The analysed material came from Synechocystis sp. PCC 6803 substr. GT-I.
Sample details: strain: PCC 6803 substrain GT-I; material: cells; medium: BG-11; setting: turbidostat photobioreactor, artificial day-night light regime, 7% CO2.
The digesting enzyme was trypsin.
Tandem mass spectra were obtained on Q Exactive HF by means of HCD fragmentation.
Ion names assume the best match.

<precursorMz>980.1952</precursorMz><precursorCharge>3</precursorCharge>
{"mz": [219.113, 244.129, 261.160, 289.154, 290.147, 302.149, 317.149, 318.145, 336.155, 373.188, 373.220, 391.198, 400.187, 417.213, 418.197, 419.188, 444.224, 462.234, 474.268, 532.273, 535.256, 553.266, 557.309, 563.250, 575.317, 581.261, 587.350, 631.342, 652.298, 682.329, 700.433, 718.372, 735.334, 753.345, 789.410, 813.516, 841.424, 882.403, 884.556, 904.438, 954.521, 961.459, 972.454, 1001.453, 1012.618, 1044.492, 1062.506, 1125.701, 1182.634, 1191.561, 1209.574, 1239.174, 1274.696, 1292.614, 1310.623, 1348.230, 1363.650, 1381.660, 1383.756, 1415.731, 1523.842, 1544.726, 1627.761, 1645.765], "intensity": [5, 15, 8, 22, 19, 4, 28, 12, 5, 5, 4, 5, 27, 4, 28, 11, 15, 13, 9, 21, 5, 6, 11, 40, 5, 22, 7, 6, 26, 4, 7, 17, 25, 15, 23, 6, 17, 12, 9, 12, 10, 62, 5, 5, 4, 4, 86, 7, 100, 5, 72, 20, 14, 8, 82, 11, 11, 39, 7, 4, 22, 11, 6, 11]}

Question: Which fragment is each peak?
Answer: 373.220 = y3; 474.268 = y4; 587.350 = y5; 700.433 = y6; 813.516 = y7; 884.556 = y8; 1012.618 = y9; 1125.701 = y10; 1523.842 = y14; 954.521 = y17²⁺; 1182.634 = y21²⁺; 1239.174 = y22²⁺; 1274.696 = y23²⁺; 1348.230 = y24²⁺; 1383.756 = y25²⁺; 244.129 = b3; 391.198 = b4; 462.234 = b5; 575.317 = b6; 1415.731 = b13; 373.188 = b4-H2O; 444.224 = b5-H2O; 557.309 = b6-H2O; 841.424 = b16-NH3²⁺; 290.147 = internal AAF

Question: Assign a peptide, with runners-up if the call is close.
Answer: TAAFALPLMDRIDPEGDLQALILTPTR
ID confidence: secure

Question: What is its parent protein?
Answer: RNA helicase CrhR (crhR, Q55804), residues 58 to 84.

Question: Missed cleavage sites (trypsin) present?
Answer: Total missed: 1 (after R11).

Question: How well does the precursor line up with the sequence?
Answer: Theoretical m/z 980.1951; mass error +0.1 ppm.